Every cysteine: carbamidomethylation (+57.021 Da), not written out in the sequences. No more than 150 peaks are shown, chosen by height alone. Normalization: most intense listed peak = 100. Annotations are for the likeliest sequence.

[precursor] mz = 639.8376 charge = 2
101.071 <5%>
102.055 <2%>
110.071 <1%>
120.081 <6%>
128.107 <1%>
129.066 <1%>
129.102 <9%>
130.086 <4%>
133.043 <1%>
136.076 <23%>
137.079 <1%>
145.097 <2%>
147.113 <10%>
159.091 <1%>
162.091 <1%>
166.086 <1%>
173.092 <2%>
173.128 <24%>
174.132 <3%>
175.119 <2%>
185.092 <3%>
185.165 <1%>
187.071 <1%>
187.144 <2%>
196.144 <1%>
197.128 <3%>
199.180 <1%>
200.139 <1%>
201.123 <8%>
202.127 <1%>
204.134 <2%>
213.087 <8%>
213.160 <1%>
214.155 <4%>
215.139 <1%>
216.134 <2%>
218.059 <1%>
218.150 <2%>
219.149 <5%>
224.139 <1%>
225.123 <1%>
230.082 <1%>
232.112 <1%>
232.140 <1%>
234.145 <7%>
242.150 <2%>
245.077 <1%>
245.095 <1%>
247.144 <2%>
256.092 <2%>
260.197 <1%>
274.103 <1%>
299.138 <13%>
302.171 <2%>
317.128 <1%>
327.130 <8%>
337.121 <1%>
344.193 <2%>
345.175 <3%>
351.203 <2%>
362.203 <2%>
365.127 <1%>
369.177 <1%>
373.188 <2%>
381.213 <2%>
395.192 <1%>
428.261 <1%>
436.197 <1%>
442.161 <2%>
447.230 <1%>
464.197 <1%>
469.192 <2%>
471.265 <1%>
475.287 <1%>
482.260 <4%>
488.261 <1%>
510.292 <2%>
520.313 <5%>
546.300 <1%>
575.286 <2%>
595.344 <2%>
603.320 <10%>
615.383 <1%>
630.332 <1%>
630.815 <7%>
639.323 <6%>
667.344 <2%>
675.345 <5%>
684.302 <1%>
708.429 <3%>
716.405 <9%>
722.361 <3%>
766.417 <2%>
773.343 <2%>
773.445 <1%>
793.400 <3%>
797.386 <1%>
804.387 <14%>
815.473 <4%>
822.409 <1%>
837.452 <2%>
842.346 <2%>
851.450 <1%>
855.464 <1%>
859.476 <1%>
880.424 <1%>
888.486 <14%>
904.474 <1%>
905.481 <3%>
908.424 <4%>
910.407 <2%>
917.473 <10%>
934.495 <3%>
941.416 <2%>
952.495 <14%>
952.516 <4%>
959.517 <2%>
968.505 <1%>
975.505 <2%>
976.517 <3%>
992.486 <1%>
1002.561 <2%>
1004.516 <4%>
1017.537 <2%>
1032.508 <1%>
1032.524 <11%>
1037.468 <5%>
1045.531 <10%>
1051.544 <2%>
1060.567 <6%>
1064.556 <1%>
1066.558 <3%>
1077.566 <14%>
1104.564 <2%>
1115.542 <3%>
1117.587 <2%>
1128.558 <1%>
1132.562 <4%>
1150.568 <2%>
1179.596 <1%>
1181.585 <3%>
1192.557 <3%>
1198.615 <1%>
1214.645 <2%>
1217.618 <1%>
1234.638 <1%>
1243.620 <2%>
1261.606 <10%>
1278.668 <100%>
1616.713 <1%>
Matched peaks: y1 +R = 175.119, y2 +G = 232.140, y4 +QS = 447.230, y5 +V = 546.300, y6 +G = 603.320, y7 +I = 716.405, y8 +V = 815.473, y9 +C = 975.505, y9++ = 488.261, y10 +G = 1032.524, y11 +F = 1179.596, b2 +VF = 247.144, b4 +GC = 464.197, a2 = 219.149, p = 1278.668, imm. Q = 101.071, imm. F = 120.081, imm. C(cam) = 133.043
Shortlist:
- VFGCVIGVQSGR	probable, 90%
Modifications: only the fixed ones | Intensity explained: 28% | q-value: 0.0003 | Neutral mass: 1277.661 Da

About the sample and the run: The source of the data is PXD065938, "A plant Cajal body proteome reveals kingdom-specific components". Derived from Nicotiana benthamiana. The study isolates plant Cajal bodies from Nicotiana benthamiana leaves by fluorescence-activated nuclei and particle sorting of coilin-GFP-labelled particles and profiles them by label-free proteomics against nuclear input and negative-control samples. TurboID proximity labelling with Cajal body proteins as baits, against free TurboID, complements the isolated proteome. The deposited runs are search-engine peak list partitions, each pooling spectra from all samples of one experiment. The sample: material: leaf nuclear fractions and isolated Cajal bodies; extract: fluorescence-activated sorted nuclei and particles, crosslink reversed; method: label-free, Orbitrap Exploris 480, top20 HCD; pooled peak list. Protease for the digest: trypsin. These are deconvoluted peaks, so an ion of higher charge, the precursor included, can appear at its 1+ m/z.